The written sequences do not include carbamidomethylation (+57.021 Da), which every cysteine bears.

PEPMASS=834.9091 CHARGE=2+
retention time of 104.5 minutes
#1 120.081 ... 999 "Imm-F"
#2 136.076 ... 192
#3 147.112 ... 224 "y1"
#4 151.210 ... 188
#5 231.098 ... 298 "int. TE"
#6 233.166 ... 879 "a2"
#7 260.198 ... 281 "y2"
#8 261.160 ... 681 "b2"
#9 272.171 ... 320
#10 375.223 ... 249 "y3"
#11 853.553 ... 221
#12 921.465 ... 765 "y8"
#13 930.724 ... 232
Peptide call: FLTEEQGFENVDLK
Certainty: fairly confident
Mods: none
Matched intensity: 79%
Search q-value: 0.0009
Protein's organism: Caenorhabditis elegans
Neutral mass: 1667.804 Da
Stretches of unproven order: F1-L2, T3-Q6, G7-V11

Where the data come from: The origin of the sample is Caenorhabditis elegans. Conditions of this sample: material: whole animals, neuronal proteins labelled by TurboID; genotype: pan-neuronal pkc-1(A160E) gain of function; pan-neuronal TurboID; time: young adult; extract: streptavidin-enriched proteins, total peptides. Proteolytic enzyme: trypsin. Fragmentation was carried out by HCD, with Q Exactive HF as the instrument.